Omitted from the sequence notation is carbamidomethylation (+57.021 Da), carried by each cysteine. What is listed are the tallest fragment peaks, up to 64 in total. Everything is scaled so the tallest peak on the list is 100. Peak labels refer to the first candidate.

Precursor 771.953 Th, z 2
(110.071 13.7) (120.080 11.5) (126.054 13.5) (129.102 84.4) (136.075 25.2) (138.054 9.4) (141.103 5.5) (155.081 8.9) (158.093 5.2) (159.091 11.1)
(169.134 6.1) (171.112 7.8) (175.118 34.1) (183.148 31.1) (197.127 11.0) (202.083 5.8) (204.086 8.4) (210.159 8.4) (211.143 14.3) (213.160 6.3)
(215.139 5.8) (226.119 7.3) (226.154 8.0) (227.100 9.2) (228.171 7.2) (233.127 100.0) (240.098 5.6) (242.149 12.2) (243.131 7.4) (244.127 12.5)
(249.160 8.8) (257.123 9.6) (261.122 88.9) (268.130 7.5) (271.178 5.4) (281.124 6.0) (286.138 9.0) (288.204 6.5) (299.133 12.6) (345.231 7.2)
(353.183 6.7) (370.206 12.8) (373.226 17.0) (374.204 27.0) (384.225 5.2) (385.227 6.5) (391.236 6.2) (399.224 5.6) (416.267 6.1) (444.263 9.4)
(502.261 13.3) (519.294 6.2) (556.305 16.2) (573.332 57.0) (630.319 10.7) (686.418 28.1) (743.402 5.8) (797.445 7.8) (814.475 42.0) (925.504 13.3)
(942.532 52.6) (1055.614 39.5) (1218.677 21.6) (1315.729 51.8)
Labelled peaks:
  136.075 imm Y
  158.093 y1-NH3
  175.118 y1
  210.159 b2-H2O
  211.143 b2-NH3
  228.171 b2
  268.130 internal-PST-H2O
  271.178 y2-NH3
  286.138 internal-PST
  288.204 y2
  370.206 internal-LQQ
  374.204 internal-PYL
  399.224 y7-NH3²⁺
  502.261 internal-PYLQ
  556.305 y5-NH3
  573.332 y5
  630.319 internal-PYLQQ
  686.418 y6
  743.402 internal-PYLQQL
  797.445 y7-NH3
  814.475 y7
  925.504 y8-NH3
  942.532 y8
  1055.614 y9
  1218.677 y10
  1315.729 y11
Proposed peptide: KVPYLQQLPSTLR - 99%
Modifications: none; Elemental formula: C71H119N19O19; Cleavages seen: 9 of 12; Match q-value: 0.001; Specificity: one end was not made by the enzyme; Residues the ladder does not order: K1-V2, P9-T11

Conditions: Species listed for the study: Rattus norvegicus and Clonorchis sinensis. Sample details: time: adult stage. Protein digestion was performed with trypsin. Acquisition was done on LTQ Orbitrap Elite.